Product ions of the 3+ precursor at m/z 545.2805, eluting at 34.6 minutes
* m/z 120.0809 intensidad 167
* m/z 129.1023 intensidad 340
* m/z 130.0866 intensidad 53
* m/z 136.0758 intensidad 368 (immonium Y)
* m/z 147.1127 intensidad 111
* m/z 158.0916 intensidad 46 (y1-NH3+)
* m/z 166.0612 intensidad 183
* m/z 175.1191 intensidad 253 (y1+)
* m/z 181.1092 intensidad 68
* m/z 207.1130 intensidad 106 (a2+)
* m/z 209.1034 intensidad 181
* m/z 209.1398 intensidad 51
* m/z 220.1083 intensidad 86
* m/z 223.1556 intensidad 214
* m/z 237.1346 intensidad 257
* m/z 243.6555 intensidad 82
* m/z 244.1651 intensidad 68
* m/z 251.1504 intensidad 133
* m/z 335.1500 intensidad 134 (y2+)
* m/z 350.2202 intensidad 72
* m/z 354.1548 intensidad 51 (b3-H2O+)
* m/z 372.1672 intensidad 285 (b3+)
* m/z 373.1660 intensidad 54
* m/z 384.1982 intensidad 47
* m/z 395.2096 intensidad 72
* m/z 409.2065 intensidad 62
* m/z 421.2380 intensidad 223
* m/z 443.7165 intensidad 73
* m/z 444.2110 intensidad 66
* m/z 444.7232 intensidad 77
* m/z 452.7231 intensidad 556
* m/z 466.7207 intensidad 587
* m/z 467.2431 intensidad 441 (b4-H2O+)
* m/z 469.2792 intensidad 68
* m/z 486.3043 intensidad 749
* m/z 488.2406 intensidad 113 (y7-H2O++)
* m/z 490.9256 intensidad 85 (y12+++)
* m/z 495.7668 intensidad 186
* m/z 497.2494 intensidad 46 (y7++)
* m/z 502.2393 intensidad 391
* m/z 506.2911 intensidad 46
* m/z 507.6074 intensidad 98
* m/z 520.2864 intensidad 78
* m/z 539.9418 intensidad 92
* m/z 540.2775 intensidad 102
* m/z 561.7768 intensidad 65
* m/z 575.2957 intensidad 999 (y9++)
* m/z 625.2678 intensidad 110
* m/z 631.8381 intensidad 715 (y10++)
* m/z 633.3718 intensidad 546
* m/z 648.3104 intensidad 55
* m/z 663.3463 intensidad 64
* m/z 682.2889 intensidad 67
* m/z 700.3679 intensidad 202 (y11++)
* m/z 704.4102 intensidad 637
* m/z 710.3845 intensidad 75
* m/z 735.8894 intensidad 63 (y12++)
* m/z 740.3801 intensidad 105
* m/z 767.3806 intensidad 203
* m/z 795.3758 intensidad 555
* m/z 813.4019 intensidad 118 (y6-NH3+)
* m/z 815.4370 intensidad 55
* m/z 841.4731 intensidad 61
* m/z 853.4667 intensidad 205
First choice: YAHIGVYPLREC(cam)R
Reliability: firm
Modifications: carbamidomethylation on C12
Chemical formula: C73H112N22O19S
Calculated monoisotopic mass: 1632.8195 Da
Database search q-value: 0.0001
Observed mass: 1632.820 Da
Stretches of unproven order: G5-V6, Y7-E11

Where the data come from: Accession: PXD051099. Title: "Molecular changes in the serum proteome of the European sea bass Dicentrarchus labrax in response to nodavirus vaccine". The origin of the sample is Dicentrarchus labrax. Experimental condition: material: blood serum. Digestion enzyme: trypsin. Measurements were performed with Orbitrap Exploris 480 as the instrument.